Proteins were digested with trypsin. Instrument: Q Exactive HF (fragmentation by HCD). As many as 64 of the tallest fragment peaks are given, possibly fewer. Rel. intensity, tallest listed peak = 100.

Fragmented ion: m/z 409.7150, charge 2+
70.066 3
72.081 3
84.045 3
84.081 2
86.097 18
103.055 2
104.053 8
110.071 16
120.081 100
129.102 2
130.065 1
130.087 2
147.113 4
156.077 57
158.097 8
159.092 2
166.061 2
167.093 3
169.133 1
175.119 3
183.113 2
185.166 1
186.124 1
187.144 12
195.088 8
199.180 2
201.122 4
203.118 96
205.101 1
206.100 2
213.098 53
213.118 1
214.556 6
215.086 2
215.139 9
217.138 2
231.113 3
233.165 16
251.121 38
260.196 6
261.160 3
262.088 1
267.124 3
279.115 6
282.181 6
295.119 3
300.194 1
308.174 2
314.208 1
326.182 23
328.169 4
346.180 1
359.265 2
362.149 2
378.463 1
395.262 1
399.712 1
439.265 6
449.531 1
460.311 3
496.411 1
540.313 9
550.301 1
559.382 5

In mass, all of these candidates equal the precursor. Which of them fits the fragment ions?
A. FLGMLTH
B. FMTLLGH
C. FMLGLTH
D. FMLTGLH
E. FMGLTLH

B
Number of matched b and y ions: 2 for A, 6 for B, 3 for C, 4 for D and 3 for E.

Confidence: 0.95
Explained peaks: 156.077 is y1, 213.098 is y2, 326.182 is y3, 439.265 is y4, 540.313 is y5, 279.115 is b2, 195.088 is y2-H2O, 308.174 is y3-H2O, 362.149 is b3-H2O, 251.121 is a2, 187.144 is internal TL-CO, 215.139 is internal TL, 328.169 is internal MTL-H2O, 346.180 is internal MTL, 86.097 is L/I immonium, 104.053 is M immonium, 110.071 is H immonium, 120.081 is F immonium